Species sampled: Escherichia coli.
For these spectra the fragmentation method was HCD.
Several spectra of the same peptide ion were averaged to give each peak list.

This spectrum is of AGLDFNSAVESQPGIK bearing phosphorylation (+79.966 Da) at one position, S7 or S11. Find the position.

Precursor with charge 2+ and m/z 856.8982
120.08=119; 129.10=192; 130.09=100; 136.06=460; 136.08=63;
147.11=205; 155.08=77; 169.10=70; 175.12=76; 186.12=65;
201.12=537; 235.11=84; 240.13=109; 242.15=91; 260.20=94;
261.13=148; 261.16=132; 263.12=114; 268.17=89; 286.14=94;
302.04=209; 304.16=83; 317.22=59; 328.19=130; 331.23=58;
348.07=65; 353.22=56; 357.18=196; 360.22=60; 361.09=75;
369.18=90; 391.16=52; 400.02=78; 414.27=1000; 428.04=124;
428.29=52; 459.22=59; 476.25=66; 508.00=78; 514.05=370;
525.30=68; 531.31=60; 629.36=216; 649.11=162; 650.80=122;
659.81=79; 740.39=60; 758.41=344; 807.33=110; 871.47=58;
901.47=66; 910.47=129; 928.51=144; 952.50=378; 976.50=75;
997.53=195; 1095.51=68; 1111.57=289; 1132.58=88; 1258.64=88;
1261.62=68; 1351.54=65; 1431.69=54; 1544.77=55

Evidence: y6+ at 629.36, y7+ at 758.41 and y9+ at 928.51. Fits S7. Does not fit S11. The peptide is AGLDFNS[Phospho]AVESQPGIK; the site is S7.

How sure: very high, 99%
What each peak is:
- y1+, 147.11
- y2+, 260.20
- y3+, 317.22
- y4+, 414.27
- y6+, 629.36
- y7+, 758.41
- y9+, 928.51
- y10+, 1095.51
- b3+, 242.15
- b4+, 357.18
- y1-H2O+, 129.10
- y1-NH3+, 130.09
- y5-NH3+, 525.30
- y7-H2O+, 740.39
- y10-H3PO4+, 997.53
- y11-H3PO4+, 1111.57
- y12-H3PO4+, 1258.64
- int PGI, 268.17
- int GLD, 286.14
- immonium F, 120.08